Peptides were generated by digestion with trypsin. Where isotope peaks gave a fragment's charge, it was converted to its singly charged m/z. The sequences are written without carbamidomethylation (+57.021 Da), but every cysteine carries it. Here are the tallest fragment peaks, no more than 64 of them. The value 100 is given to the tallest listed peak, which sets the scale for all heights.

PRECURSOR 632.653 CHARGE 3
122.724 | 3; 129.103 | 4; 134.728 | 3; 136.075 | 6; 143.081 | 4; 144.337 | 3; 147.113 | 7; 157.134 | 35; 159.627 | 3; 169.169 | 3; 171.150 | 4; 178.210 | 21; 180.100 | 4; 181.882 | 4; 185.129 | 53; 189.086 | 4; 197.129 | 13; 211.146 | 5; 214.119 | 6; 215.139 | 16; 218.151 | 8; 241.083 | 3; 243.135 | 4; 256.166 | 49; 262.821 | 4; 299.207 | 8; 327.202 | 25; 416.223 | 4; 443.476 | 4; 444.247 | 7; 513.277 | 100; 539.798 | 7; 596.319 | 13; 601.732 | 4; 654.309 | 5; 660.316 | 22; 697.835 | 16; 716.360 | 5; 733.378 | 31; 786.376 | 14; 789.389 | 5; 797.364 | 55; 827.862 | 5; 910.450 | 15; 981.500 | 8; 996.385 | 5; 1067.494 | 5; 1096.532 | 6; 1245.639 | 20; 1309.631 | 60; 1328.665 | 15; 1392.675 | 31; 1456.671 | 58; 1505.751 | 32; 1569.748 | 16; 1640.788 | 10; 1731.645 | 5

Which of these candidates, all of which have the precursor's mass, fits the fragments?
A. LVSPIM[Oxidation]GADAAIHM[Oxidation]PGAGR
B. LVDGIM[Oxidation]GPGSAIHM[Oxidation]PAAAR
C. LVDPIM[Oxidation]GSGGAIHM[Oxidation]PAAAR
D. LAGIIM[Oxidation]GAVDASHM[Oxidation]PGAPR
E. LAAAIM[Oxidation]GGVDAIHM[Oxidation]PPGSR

The answer is LAAAIM[Oxidation]GGVDAIHM[Oxidation]PPGSR, option E.

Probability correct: 99%
Peak identities: 416.223 is y4, 513.277 is y5, 660.316 is y6, 797.364 is y7, 910.450 is y8, 981.500 is y9, 1096.532 is y10, 1309.631 is y13, 1456.671 is y14, 1569.748 is y15, 1640.788 is y16, 185.129 is b2, 256.166 is b3, 327.202 is b4, 789.389 is b16 2+, 596.319 is y6-CH4SO, 733.378 is y7-CH4SO, 1245.639 is y13-CH4SO, 1392.675 is y14-CH4SO, 1505.751 is y15-CH4SO, 157.134 is a2, 299.207 is a4, 143.081 is int(AA), 214.119 is int(AAA)